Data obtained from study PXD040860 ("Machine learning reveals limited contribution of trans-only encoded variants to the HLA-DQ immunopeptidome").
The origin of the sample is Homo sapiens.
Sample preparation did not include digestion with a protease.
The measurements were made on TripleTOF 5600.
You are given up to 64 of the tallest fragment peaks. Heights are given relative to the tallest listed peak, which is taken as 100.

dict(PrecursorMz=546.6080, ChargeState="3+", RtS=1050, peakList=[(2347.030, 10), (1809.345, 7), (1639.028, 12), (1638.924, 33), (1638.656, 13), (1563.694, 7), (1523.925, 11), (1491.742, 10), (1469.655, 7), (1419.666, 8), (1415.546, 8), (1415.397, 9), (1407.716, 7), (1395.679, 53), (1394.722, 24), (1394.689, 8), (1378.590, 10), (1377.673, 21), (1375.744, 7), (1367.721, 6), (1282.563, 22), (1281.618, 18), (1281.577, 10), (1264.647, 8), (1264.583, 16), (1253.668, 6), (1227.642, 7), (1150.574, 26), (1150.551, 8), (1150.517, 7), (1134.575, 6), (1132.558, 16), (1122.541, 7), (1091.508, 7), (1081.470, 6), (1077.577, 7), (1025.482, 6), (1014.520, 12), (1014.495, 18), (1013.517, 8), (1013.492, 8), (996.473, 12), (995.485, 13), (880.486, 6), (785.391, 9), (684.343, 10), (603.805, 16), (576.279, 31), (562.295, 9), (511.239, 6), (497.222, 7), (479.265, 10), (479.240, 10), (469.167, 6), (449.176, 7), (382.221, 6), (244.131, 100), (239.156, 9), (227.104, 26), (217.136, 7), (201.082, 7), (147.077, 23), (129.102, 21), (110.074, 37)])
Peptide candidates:
#1 EKLQNGDLDHMIPQ - confident, 99%
Modifications: none
Backbone bonds with an ion: 7 of 13
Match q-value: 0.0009
From protein: Metal cation symporter ZIP14 (SLC39A14, Q15043)
Position in protein: 275-288
Observed mass: 1636.802 Da
Fragment assignments: immonium H = 110.074 | y1 = 147.077 | y2-NH3 = 227.104 | y2 = 244.131 | HMIP internal = 479.240 | LDHM internal = 497.222 | b7 = 785.391 | b9-H2O = 995.485 | b9-NH3 = 996.473 | b9 = 1013.492 | y9 = 1025.482 | b10-H2O = 1132.558 | b10 = 1150.551 | b11-NH3 = 1264.583 | b11 = 1281.577 | b12-NH3 = 1377.673 | b12 = 1394.689 | b13 = 1491.742